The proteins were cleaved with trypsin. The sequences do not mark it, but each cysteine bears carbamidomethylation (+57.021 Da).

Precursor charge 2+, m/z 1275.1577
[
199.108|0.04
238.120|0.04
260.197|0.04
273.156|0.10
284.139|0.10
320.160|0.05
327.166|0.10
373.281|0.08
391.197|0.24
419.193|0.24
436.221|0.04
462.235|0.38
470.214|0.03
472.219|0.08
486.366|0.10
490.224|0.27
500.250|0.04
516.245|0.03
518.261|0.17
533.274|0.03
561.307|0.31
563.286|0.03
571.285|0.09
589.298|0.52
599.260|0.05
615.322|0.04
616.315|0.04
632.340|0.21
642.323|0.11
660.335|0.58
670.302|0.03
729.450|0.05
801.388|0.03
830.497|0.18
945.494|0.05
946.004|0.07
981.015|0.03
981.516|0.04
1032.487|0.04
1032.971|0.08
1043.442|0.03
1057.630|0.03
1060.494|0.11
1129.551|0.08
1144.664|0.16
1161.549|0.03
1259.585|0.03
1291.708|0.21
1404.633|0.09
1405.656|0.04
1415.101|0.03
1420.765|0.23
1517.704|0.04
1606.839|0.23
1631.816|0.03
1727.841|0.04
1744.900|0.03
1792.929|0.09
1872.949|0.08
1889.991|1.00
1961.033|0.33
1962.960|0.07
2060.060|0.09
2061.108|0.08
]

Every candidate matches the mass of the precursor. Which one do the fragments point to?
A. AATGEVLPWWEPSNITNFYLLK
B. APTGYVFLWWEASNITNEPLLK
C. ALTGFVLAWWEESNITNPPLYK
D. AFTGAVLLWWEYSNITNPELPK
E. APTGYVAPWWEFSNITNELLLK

E, i.e. APTGYVAPWWEFSNITNELLLK. b and y ion matches: 2 for A, 8 for B, 1 for C, 1 for D and 22 for E.

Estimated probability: 99%
Labelled peaks:
* 260.197 = y2 +LK
* 373.281 = y3 +L
* 486.366 = y4 +L
* 729.450 = y6 +NE
* 830.497 = y7 +T
* 1057.630 = y9 +NI
* 1144.664 = y10 +S
* 1291.708 = y11 +F
* 1420.765 = y12 +E
* 1606.839 = y13 +W
* 1792.929 = y14 +W
* 1889.991 = y15 +P
* 945.494 = y15^2
* 1961.033 = y16 +A
* 981.015 = y16^2
* 2060.060 = y17 +V
* 327.166 = b4
* 490.224 = b5 +Y
* 589.298 = b6 +V
* 660.335 = b7 +A
* 1129.551 = b10 +PWW
* 1405.656 = b12 +EF
* 1872.949 = y15-NH3
* 472.219 = b5-H2O
* 571.285 = b6-H2O
* 642.323 = b7-H2O
* 462.235 = a5
* 561.307 = a6
* 632.340 = a7
* 199.108 = int(PT)
* 284.139 = int(PW)
* 320.160 = int(GYV)
* 391.197 = int(GYVA)
* 419.193 = int(PTGY)
* 518.261 = int(PTGYV)
* 599.260 = int(PWWE)
* 946.004 = y15^2+i
* 981.516 = y16^2+i